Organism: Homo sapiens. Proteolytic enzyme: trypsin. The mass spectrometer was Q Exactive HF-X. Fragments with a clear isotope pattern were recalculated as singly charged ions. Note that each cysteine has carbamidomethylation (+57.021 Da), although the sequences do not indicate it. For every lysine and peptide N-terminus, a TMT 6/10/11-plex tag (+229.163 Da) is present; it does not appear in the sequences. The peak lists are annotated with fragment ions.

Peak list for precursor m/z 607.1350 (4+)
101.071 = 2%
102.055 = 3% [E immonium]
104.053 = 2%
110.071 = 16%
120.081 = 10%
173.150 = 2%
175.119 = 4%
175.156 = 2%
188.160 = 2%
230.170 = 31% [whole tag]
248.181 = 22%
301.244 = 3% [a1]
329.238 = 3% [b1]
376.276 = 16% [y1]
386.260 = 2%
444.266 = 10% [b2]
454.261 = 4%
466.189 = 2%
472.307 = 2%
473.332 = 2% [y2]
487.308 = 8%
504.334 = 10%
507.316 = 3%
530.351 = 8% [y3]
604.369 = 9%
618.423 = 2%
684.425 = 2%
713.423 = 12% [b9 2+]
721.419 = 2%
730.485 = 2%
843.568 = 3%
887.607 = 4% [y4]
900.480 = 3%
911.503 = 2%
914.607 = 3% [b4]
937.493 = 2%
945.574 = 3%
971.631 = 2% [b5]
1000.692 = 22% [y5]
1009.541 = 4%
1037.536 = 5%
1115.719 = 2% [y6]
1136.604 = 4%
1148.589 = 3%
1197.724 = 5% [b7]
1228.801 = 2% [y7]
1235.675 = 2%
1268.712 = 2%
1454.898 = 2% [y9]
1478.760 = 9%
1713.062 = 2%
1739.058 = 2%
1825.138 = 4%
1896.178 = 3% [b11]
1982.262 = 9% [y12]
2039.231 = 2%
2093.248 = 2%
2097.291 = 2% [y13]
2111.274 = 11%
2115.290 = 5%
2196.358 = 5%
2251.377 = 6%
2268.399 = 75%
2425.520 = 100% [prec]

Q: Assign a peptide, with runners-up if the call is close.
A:
1. VDLKGPEIDIKGPK (99%)

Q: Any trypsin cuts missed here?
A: Cleavage was missed after K4 and K11, for a total of 2.

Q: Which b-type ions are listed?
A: b1, b2, b4, b5, b7, b9 and b11.